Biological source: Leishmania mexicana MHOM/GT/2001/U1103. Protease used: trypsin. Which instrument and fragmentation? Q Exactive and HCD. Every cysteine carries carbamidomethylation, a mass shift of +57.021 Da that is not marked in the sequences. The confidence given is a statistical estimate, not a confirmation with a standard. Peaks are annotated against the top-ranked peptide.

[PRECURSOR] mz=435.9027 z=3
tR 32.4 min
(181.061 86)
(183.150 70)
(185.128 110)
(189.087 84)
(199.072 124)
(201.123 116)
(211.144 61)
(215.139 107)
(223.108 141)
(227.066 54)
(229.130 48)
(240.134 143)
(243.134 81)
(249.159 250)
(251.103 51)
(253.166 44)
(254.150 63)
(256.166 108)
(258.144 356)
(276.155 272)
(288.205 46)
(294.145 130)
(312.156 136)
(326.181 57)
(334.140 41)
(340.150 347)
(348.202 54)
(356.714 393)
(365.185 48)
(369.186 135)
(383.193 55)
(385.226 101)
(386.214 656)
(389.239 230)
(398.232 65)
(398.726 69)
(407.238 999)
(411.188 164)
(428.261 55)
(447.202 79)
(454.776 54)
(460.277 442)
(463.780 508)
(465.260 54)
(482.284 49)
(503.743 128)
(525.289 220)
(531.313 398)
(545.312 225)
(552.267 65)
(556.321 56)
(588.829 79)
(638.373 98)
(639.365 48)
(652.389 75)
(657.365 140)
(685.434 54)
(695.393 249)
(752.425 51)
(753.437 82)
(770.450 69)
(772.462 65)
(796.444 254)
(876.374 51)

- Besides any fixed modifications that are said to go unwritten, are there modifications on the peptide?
  No, none to report.

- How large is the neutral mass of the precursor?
  With 1.00728 as the proton mass, (m/z − 1.00728) × 3 = 1304.686 Da.

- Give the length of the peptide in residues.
  12 amino acid residues.

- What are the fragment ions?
  y(4) at 386.214, y(7)++ +GIR at 356.714, y(8)++ +T at 407.238, y(9)++ +I at 463.780, y(10)++ +Y at 545.312, y(11)++ +S at 588.829, y(4)-NH3 at 369.186, y(5)-NH3 at 525.289, y(6)-NH3 at 638.373, y(7)-NH3 at 695.393, y(7)-NH3++ at 348.202, y(8)-NH3 at 796.444, y(8)-H2O++ at 398.232, y(8)-NH3++ at 398.726, y(9)-H2O++ at 454.776, b(2)-H2O at 199.072, a(2) at 189.087, internal-IT at 215.139, internal-SY-CO at 223.108, internal-SY at 251.103, internal-TGIR at 428.261

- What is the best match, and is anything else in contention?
  ESYITGIRPGGR
Estimated probability: 99%

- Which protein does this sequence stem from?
  Uncharacterized protein (LMXM_03_0140, E9AJP9), residues 11 to 22.

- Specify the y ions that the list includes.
  y4, y7, y8, y9, y10 and y11.

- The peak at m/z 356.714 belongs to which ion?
  The ion observed at m/z 356.714 is y(7)++. It represents the last 7 residues (GIRPGGR), charge 2+.